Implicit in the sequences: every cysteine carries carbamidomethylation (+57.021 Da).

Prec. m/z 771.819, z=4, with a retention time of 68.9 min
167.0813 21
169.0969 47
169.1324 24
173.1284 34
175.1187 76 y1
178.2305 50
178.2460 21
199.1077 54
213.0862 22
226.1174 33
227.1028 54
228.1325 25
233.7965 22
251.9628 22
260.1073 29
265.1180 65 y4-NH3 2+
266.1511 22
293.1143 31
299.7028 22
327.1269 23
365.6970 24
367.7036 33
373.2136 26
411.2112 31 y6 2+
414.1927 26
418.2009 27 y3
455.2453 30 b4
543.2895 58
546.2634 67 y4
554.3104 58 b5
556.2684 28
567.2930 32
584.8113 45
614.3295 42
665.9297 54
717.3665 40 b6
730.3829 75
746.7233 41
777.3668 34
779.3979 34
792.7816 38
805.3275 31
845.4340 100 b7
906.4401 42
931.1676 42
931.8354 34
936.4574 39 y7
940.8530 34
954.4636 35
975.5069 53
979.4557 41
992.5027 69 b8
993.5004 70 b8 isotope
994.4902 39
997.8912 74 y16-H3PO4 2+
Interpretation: FGIHVYQFPECDS(ph)DEDEDFKQQDR
Match confidence: strong, 90%
Modified residues: phosphorylation on S13 | Molecular formula: C130H183N34O50PS | Monoisotopic mass: 3083.2281 Da | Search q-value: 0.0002 | Precursor neutral mass: 3083.247 Da

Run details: Sample source (organism): Mus musculus. Recorded for this sample: strain: C57; material: sensorimotor cortex homogenate; treatment: alpha-synuclein preformed fibrils; time: 3 months post-injection; extract: phosphopeptide enrichment (PolyMAC). The protease used was trypsin. Acquired on Orbitrap Fusion Lumos with HCD.